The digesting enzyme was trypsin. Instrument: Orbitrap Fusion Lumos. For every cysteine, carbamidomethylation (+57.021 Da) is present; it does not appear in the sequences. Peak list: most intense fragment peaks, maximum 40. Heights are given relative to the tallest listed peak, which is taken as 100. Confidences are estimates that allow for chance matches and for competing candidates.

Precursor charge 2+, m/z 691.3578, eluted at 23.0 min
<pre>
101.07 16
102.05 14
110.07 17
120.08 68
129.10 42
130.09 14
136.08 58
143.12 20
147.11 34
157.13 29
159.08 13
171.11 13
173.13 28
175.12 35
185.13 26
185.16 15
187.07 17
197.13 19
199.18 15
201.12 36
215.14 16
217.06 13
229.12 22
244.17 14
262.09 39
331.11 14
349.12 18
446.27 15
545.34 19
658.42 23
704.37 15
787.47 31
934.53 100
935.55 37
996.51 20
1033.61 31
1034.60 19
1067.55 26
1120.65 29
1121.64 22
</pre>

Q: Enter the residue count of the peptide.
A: Residues: 12.

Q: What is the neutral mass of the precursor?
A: Computed: 1380.701 Da. Method: (m/z − 1.00728) × 2.

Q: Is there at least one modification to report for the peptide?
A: Yes. Reportable: oxidation on M1.

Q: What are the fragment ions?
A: 175.12 -> y1, 446.27 -> y4, 545.34 -> y5, 658.42 -> y6, 787.47 -> y7, 934.53 -> y8, 1033.61 -> y9, 1120.65 -> y10, 262.09 -> b2, 349.12 -> b3, 331.11 -> b3-H2O, 157.13 -> int LA-CO, 173.13 -> int SL-CO, 185.13 -> int LA, 201.12 -> int SL, 102.05 -> imm(E), 120.08 -> imm(F)

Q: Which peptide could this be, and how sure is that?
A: M(ox)NSVFEIVSLAR [99%]